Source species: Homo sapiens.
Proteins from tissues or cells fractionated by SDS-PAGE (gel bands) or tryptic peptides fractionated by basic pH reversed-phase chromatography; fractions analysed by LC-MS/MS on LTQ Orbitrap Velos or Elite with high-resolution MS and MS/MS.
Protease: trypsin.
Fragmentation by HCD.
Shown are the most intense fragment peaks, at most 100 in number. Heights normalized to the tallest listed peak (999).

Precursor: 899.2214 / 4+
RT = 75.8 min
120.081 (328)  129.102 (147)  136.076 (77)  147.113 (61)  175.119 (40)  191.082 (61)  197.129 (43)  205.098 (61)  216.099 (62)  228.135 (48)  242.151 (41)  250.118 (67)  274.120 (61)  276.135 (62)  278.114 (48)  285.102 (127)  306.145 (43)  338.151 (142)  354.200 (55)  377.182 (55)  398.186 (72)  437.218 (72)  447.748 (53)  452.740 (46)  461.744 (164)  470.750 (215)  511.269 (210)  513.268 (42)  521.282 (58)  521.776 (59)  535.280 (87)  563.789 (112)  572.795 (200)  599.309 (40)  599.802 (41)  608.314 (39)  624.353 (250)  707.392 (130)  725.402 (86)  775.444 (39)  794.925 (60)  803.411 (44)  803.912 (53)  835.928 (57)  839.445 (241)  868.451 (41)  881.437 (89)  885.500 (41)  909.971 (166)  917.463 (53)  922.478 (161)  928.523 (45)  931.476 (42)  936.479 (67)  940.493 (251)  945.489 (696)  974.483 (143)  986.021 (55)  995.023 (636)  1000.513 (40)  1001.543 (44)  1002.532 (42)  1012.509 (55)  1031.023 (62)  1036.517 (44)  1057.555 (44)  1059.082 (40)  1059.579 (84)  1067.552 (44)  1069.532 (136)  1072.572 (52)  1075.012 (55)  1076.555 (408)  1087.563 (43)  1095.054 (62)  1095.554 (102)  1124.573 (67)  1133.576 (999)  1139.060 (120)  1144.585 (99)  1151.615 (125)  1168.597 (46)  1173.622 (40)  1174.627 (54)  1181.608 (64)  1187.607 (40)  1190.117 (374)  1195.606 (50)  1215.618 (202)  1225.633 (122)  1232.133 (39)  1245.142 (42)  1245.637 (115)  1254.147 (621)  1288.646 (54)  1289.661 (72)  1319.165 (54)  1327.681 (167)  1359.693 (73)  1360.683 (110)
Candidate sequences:
1) HM[Oxidation]LLLTNTFGAINYVATEVFREELGARPDATK: 99%
Calculated mass: 3592.8348 Da
Mass error: +6.0 ppm
Explained intensity: 78%
From protein: Integrin alpha-L (ITGAL, P20701)
Taxon: Homo sapiens
Neutral mass: 3592.856 Da
Order not shown by the fragments: H1-M2, T17-E18, V19-E22, L24-T31
Assigned peaks:
120.081 imm. F
129.102 y(1)-18
136.076 imm. Y
147.113 y(1)
205.098 FG internal
216.099 TN internal
228.135 IN internal
242.151 GAI internal
250.118 NY-28 internal
276.135 FGA internal
278.114 NY internal
285.102 b(2)
306.145 TFG internal
354.200 b(6)-18^2+
377.182 NYV internal
398.186 b(3)
461.744 b(8)-18^2+
470.750 b(8)^2+
511.269 b(4)
513.268 y(5)-18
535.280 b(9)-18^2+
563.789 b(10)-18^2+
572.795 b(10)^2+
599.309 b(11)-18^2+
599.802 b(11)-17^2+
608.314 b(11)^2+
624.353 b(5)
707.392 b(6)-18
725.402 b(6)
775.444 b(7)-64
794.925 y(14)^2+
803.411 b(14)^2+
803.912 b(14)^2+ isotope
839.445 b(7)
909.971 y(16)^2+
922.478 b(8)-18
928.523 y(9)
936.479 y(17)-18^2+
940.493 b(8)
945.489 y(17)^2+
986.021 y(18)-18^2+
995.023 y(18)^2+
1057.555 y(10)
1067.552 y(19)-18^2+
1076.555 y(19)^2+
1087.563 b(9)
1124.573 y(20)-18^2+
1133.576 y(20)^2+
1144.585 b(10)
1151.615 b(11)-64
1168.597 y(11)-18
1181.608 y(21)-17^2+
1190.117 y(21)^2+
1215.618 b(11)
1225.633 y(22)^2+
1245.142 y(23)-18^2+
1245.637 y(23)-17^2+
1254.147 y(23)^2+
1319.165 y(24)-17^2+
1327.681 y(24)^2+